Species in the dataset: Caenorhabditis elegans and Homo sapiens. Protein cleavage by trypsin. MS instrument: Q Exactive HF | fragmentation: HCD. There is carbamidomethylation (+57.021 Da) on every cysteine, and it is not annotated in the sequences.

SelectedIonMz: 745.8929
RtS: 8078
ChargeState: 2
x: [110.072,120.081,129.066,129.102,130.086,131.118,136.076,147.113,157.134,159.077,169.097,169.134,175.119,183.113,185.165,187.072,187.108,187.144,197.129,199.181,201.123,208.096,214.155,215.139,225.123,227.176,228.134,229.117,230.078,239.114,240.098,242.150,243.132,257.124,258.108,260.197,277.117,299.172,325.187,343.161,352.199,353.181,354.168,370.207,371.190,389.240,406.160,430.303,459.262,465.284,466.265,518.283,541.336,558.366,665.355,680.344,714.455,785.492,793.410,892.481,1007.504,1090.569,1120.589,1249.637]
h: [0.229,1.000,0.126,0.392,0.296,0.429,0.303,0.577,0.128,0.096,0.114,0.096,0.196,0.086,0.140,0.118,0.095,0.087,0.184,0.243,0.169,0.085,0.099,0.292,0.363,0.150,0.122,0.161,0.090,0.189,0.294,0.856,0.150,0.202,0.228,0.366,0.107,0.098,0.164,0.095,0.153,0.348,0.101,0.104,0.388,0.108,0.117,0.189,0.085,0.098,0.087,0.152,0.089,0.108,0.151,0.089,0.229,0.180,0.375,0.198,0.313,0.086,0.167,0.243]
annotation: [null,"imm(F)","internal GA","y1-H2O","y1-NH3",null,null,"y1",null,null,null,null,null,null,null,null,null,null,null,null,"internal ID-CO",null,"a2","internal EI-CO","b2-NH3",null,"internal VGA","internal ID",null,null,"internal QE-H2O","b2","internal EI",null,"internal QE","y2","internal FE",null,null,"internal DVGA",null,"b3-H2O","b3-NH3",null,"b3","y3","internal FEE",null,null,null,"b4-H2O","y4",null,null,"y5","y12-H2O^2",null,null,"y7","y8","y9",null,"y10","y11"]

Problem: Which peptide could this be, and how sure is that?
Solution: IQEIDVGAFEELK, confident, 99%

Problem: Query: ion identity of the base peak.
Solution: The ion imm(F) accounts for m/z 120.081: the immonium ion of phenylalanine.

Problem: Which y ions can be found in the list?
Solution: y1, y2, y3, y4, y5, y7, y8, y9, y10 and y11.

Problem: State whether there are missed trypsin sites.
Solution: Missed cleavages: none.